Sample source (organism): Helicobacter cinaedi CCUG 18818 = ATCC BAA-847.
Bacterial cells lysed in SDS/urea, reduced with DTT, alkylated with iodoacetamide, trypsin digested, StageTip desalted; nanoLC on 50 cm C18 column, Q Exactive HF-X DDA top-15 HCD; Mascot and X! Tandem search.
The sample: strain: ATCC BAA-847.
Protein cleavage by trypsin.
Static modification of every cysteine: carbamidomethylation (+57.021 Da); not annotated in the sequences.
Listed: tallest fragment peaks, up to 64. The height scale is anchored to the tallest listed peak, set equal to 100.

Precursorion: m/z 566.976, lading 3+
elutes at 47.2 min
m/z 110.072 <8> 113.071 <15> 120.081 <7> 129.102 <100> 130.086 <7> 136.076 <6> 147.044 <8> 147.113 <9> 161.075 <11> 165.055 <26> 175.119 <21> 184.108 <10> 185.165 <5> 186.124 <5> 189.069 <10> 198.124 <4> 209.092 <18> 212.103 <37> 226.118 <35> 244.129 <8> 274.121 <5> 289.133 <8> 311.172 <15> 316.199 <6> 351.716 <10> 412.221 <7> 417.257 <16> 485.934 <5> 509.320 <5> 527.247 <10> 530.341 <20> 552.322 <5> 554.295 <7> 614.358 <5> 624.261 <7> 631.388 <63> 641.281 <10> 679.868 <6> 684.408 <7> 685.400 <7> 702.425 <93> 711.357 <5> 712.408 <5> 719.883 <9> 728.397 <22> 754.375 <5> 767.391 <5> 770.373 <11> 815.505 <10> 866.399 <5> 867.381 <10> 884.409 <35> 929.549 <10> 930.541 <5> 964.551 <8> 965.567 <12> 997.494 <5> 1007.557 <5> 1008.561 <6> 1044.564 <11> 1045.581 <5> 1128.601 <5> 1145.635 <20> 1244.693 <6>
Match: DKPNVTDNIATINKR
Chance of being right: 95%
Chemical formula: C71H123N23O25
Intensity explained: 61%
Cleavages seen: 11 of 14
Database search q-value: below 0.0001
Residues the ladder does not order: D1-K2, T6-D7, N13-K14
Peak labels: y(1) 175.119 | internal PN-CO 184.108 | internal PN 212.103 | b(2)-H2O 226.118 | b(2) 244.129 | internal PNV 311.172 | y(5)++ 316.199 | y(6)++ 351.716 | internal PNVT 412.221 | y(3) 417.257 | y(13)+++ 485.934 | internal PNVTD 527.247 | y(4) 530.341 | b(5) 554.295 | y(5)-NH3 614.358 | y(5) 631.388 | y(12)++ 679.868 | y(6)-H2O 684.408 | y(6)-NH3 685.400 | y(6) 702.425 | y(13)-NH3++ 719.883 | y(13)++ 728.397 | b(7) 770.373 | y(7) 815.505 | b(8)-H2O 866.399 | b(8)-NH3 867.381 | b(8) 884.409 | y(8) 929.549 | b(9) 997.494 | y(10)-NH3 1128.601 | y(10) 1145.635 | y(11) 1244.693